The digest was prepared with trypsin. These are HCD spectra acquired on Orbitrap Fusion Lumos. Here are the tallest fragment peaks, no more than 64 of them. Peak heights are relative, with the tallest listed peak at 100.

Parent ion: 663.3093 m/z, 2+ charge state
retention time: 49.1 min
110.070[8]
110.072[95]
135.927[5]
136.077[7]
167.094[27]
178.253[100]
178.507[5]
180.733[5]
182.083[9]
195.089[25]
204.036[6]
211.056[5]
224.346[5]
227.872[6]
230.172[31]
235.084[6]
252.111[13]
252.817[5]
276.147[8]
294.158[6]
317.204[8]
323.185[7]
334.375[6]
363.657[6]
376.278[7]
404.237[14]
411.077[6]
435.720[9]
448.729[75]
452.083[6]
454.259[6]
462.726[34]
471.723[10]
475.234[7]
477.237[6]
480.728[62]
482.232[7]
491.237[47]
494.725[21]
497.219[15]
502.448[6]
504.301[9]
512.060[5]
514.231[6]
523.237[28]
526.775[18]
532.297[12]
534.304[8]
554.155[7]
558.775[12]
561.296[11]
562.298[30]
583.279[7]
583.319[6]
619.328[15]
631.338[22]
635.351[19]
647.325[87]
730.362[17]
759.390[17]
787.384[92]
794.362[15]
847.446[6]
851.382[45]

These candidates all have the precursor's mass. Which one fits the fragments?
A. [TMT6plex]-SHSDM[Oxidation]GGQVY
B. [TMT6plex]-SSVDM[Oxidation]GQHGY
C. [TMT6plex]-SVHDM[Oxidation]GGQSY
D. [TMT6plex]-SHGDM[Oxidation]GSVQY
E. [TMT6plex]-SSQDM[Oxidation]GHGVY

The answer is E.

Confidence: 0.99
Fragment annotation: 182.08 -> y1 | 475.23 -> y4 | 317.20 -> b1 | 404.24 -> b2 | 532.30 -> b3 | 647.33 -> b4 | 794.36 -> b5 | 851.38 -> b6 | 494.73 -> b7^2 | 523.24 -> b8^2 | 730.36 -> b5-CH4SO | 787.38 -> b6-CH4SO | 514.23 -> b8-H2O^2 | 504.30 -> a3 | 619.33 -> a4 | 252.11 -> GHG internal | 294.16 -> HGV internal | 110.07 -> imm H | 136.08 -> imm Y | 230.17 -> cleaved tag